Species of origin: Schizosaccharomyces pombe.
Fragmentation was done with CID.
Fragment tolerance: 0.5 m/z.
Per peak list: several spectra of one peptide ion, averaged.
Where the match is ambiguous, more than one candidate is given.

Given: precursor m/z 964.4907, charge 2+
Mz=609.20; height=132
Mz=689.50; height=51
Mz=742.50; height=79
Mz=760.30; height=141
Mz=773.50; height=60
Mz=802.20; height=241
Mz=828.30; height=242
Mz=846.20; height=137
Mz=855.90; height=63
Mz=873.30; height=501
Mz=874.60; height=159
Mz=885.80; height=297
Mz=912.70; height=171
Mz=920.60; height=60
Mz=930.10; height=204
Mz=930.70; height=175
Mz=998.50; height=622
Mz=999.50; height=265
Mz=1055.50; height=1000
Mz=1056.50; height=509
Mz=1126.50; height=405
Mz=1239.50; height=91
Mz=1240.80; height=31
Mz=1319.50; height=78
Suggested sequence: LWFELLAGPEYTWFR
Match confidence: highly likely, 90%
Alternative assignments: none
PTMs: none | Matched intensity: 68% | Protein's organism: Schizosaccharomyces pombe | Order not fixed by the main ion series: L1-L5, P9-Y11, T12-R15
Labelled peaks: 609.20 = y4, 689.50 = b5, 802.20 = b6, 873.30 = b7, 998.50 = y7, 999.50 = y7 isotope, 1055.50 = y8, 1056.50 = y8 isotope, 1126.50 = y9, 1239.50 = y10, 1319.50 = b11